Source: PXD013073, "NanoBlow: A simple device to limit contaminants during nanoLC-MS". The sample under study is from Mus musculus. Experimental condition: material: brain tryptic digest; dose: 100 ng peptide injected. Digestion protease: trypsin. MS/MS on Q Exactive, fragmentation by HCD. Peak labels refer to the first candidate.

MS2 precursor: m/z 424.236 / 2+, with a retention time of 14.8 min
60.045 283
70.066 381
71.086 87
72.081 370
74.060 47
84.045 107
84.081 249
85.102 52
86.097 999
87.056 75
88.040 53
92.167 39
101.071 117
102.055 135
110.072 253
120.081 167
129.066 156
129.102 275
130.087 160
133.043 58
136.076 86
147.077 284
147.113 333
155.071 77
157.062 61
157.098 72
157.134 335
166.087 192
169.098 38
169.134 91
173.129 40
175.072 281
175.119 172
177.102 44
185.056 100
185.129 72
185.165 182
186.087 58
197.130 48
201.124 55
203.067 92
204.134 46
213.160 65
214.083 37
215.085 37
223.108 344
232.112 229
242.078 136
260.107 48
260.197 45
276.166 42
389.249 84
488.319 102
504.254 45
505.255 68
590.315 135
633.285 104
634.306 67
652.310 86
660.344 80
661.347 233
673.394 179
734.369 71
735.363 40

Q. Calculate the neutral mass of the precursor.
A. A neutral mass of 846.457 Da follows from (m/z − 1.00728) × 2.

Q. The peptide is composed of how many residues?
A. 8 residues.

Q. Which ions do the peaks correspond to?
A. 175.119 y(1); 276.166 y(2); 389.249 y(3); 488.319 y(4); 673.394 y(6); 175.072 b(2); 157.062 b(2)-H2O; 214.083 b(3)-H2O; 60.045 a(1); 147.077 a(2); 72.081 immonium V; 74.060 immonium T; 84.045 immonium Q-NH3; 86.097 immonium L/I; 101.071 immonium Q

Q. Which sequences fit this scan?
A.
- SSGQVLTR: 0.98

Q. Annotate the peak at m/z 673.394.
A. Assignment for m/z 673.394: y(6), i.e. the last 6 residues (GQVLTR), charge 1+.

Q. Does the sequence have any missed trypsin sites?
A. None present.

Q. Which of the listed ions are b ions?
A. b2.